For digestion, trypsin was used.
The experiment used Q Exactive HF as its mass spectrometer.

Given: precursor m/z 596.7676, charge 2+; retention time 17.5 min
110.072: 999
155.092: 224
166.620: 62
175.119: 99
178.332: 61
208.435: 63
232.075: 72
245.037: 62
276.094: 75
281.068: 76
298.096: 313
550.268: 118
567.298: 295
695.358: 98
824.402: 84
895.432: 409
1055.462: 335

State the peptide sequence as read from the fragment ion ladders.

The 2+ precursor ion, m/z 596.7676, has neutral mass 1191.521 Da.

Take water plus a proton (19.018) as the start and read the y series from the C-terminus:
y1 175.119: +156.101 = R
y? 567.298: +392.179 = a gap, left open
y? 695.358: +128.060 = Q
y? 824.402: +129.044 = E
y? 895.432: +71.030 = A
y? 1055.462: +160.030 = C(+57.02)
Step from the final y ion to the whole peptide (MH+): 137.07 = H

Combined: HC[Carbamidomethyl]AEQ(392.179 Da)R. These steps give only the mass of each gap.

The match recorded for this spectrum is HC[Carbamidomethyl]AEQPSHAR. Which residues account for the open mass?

- PSHA: calculated 392.181, observed 392.179
Calculated mass 1191.520 Da; observed 1191.521 Da.

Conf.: almost certain, 99%
Annotation:
* 110.07 = imm. H
* 895.43 = y8
* 1055.46 = y9
* 298.10 = b2
* 567.30 = y5
* 550.27 = y5-NH3
* 175.12 = y1
* 695.36 = y6
* 824.40 = y7
* 232.08 = int. C[Carbamidomethyl]A